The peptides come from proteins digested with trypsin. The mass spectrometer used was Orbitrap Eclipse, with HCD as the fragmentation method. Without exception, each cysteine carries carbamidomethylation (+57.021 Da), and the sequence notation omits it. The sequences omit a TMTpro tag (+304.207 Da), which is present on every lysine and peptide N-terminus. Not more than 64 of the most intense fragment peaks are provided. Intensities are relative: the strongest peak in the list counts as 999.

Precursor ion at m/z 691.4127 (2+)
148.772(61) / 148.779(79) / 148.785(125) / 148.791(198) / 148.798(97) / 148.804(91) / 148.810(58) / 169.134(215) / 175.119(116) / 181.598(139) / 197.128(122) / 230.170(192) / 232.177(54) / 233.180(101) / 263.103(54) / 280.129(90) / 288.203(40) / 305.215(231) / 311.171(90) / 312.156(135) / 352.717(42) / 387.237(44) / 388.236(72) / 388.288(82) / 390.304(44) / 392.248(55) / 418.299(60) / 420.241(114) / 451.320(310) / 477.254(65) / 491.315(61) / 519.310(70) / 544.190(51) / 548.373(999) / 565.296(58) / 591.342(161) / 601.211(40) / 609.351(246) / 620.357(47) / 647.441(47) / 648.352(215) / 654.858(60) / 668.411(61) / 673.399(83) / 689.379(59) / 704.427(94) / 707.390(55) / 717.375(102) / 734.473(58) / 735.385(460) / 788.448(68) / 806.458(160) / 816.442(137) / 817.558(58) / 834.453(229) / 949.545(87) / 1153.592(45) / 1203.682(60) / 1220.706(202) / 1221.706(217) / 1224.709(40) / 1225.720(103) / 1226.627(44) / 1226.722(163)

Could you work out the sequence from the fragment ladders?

The neutral mass of the precursor (m/z 691.4127, 2+) is 1380.811 Da.

y-ion series, C-terminus onward, starting at 19.018 (water plus a proton):
y1 451.320: +432.302 = K(+304.21)
y2 548.373: +97.053 = P
y3 647.441: +99.068 = V
y4 734.473: +87.032 = S
Going from the last y ion to the whole peptide (MH+): 647.35 = a gap of unknown composition

b series, N-terminal residue first, counted from a proton (1.007):
b1 420.241: +419.234 = possibly D, after taking off the terminal +304.21
b2 519.310: +99.069 = V
b3 648.352: +129.042 = E
b4 735.385: +87.033 = S
b5 834.453: +99.068 = V
MH+ less water exceeds the last b ion by 529.35, corresponding to a gap consistent with K(+304.21) + P

Sequence with mass gaps: <gap 419.234>VESVPK.

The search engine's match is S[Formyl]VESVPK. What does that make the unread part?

- [TMTpro]-S[Formyl]: calculated 419.234, observed 419.234
Total: 1380.811 Da calculated, 1380.811 Da from the precursor.

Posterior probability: 85%
Fragment annotation:
- 305.215: whole tag
- 392.248: a1
- 420.241: b1
- 451.320: y1
- 491.315: a2
- 519.310: b2
- 548.373: y2
- 620.357: a3
- 647.441: y3
- 648.352: b3
- 707.390: a4
- 717.375: b4-H2O
- 734.473: y4
- 735.385: b4
- 806.458: a5
- 816.442: b5-H2O
- 834.453: b5